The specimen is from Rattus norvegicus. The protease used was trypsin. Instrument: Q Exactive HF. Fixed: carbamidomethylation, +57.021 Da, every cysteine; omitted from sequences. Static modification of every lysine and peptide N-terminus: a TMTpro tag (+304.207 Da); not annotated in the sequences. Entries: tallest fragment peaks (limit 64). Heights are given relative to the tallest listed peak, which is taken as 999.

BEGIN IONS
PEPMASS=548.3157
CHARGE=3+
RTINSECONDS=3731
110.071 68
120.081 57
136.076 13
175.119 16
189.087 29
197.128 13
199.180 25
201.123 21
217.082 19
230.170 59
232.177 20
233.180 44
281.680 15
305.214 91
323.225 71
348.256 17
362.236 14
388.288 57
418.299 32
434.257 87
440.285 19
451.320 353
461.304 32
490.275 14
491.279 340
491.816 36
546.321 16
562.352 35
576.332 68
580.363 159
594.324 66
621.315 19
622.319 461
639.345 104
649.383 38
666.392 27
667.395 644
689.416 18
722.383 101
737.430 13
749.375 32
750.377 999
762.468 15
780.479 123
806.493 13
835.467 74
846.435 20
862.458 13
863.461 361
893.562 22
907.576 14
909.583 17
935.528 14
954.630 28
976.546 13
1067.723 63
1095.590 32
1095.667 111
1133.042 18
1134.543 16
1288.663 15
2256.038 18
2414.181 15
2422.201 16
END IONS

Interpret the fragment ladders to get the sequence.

Precursor record: m/z 548.3157 | charge 3+ | neutral mass 1641.925 Da.

y series, C-terminal residue first, counted from water plus a proton (19.018):
y1 451.320: +432.302 = K(+304.21)
y2 580.363: +129.043 = E
y3 667.395: +87.032 = S
y4 780.479: +113.084 = L/I
y5 893.562: +113.083 = L/I
From the end of the y ladder to the whole peptide (MH+): 749.37 = an open gap

Series: b; read from: N-terminus; start: a proton (1.007):
b1 434.257: +433.250 = E with the terminal +304.21
b2 491.279: +57.022 = G
b3 622.319: +131.040 = M
b4 750.377: +128.058 = Q
b5 863.461: +113.084 = L/I
b6 976.546: +113.085 = L/I
The last b ion falls 648.38 short of MH+ minus water, which corresponds to an open gap

Matched to EGMQLISEK, 1641.926 Da calc. Telling L from I takes more than these masses.

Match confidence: 0.99
Labelled peaks:
- 189.087: internal SE-CO
- 201.123: internal IS
- 217.082: internal SE
- 281.680: y2-H2O(2+)
- 305.214: tag ion
- 434.257: b1
- 451.320: y1
- 491.279: b2
- 562.352: y2-H2O
- 580.363: y2
- 594.324: a3
- 622.319: b3
- 649.383: y3-H2O
- 667.395: y3
- 722.383: a4
- 750.377: b4
- 762.468: y4-H2O
- 780.479: y4
- 835.467: a5
- 846.435: b5-NH3
- 863.461: b5
- 893.562: y5
- 976.546: b6